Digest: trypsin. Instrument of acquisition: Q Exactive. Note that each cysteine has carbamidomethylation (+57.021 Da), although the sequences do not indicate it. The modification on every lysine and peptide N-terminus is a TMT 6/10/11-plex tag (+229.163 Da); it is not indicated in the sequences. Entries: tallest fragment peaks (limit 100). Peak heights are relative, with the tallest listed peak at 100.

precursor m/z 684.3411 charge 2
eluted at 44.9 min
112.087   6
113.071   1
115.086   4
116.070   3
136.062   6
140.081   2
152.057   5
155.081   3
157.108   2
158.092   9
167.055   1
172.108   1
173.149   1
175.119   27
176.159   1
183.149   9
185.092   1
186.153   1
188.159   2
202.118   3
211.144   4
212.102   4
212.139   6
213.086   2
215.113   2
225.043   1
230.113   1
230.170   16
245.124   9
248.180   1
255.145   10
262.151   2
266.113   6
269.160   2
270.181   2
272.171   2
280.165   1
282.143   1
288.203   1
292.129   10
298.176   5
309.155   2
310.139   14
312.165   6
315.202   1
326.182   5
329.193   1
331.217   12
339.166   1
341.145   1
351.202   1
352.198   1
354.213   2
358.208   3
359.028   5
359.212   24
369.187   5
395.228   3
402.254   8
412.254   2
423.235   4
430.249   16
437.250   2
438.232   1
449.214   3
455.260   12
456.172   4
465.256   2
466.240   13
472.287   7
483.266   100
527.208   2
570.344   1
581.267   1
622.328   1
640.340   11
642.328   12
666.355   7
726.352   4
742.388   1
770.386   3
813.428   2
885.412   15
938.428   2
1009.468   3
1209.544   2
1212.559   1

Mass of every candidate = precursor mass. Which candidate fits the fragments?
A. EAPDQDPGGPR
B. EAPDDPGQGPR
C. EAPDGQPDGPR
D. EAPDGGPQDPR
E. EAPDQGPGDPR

EAPDQDPGGPR, option A. Series b and y, matched ions: 12 for A, 9 for B, 9 for C, 8 for D and 9 for E.

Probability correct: 99%
Marked peaks:
* 112.087 = imm R-NH3
* 155.081 = int PG
* 157.108 = y(1)-H2O
* 158.092 = y(1)-NH3
* 175.119 = y(1)
* 185.092 = int PD-CO
* 212.102 = int PGG
* 213.086 = int PD
* 230.170 = cleaved tag
* 255.145 = y(2)-NH3
* 272.171 = y(2)
* 309.155 = int PGGP
* 312.165 = y(3)-NH3
* 329.193 = y(3)
* 331.217 = a(1)
* 341.145 = int PDQ
* 359.212 = b(1)
* 369.187 = y(4)-NH3
* 402.254 = a(2)
* 430.249 = b(2)
* 456.172 = int PDQD
* 466.240 = y(5)-NH3
* 483.266 = y(5)
* 581.267 = y(6)-NH3
* 642.328 = b(4)
* 726.352 = y(7)
* 742.388 = a(5)
* 770.386 = b(5)
* 885.412 = b(6)
* 938.428 = y(9)
* 1009.468 = y(10)